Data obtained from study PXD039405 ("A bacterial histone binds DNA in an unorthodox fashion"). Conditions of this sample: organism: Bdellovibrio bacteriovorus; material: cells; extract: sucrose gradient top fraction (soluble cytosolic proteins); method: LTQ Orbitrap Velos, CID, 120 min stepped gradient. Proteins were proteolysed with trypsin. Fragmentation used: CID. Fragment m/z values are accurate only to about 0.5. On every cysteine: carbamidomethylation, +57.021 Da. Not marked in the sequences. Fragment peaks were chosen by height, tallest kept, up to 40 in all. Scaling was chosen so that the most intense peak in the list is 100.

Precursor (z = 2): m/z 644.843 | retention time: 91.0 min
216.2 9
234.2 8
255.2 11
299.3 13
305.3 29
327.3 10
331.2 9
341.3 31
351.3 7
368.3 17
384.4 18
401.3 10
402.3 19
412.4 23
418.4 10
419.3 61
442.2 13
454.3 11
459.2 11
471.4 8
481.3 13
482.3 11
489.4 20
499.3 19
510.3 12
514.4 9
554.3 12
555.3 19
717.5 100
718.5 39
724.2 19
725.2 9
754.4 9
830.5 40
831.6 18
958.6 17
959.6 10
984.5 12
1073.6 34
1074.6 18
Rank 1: TNDQIVEALSAK
Confidence in the match: 0.99
PTMs: none
Molecular formula: C54H93N15O21
Theoretical neutral mass: 1287.6670 Da
Bond coverage: 7 of 11
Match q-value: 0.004
Protein match: Large ribosomal subunit protein bL12 (rplL, Q6MJ06)
Precursor neutral mass: 1287.671 Da
Peak labels: [(717.5, "y7"), (830.5, "y8"), (718.5, "y7 13C"), (1073.6, "y10"), (305.3, "y3"), (489.4, "y5"), (555.3, "b5-17"), (831.6, "y8 13C"), (1074.6, "y10 13C"), (958.6, "y9"), (442.2, "b4-17"), (984.5, "b9"), (554.3, "b5-18"), (459.2, "b4"), (959.6, "y9 13C"), (401.3, "y4-17"), (418.4, "y4"), (216.2, "b2"), (331.2, "b3"), (471.4, "y5-18")]